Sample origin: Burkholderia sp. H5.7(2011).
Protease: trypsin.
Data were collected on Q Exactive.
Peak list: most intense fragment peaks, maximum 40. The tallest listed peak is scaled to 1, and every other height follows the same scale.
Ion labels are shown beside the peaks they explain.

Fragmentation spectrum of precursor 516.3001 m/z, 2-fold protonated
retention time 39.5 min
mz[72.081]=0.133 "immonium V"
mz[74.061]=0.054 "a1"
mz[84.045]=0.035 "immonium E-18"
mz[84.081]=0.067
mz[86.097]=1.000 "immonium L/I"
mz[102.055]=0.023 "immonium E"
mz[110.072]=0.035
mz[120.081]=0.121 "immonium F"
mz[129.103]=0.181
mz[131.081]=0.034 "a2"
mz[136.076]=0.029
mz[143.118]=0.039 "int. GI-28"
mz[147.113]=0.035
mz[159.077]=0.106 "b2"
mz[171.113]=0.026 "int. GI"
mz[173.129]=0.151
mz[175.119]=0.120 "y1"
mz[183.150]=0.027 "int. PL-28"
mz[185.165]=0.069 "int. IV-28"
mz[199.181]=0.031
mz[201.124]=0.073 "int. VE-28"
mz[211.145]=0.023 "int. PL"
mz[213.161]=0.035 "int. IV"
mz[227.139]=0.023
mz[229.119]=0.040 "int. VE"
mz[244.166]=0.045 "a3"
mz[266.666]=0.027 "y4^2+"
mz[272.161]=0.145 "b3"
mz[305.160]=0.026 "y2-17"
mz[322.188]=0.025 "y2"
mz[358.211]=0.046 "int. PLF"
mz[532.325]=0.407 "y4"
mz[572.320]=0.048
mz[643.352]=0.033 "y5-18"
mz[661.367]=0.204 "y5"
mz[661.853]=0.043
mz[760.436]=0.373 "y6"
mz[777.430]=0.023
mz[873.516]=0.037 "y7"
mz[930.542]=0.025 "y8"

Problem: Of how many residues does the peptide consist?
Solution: Length: 9 residues.

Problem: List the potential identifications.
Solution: {"TGIVEPLFR": "99%"}

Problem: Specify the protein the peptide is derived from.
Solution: 3-beta hydroxysteroid dehydrogenase (WK57_25465, A0AA40R4A4, Burkholderia ubonensis), residues 199 to 207 (not unique: other genes encoding it, 10).

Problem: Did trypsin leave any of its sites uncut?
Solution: Zero missed sites.

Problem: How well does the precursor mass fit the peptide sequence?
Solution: Theory gives m/z 516.2978; the error is then +4.4 ppm.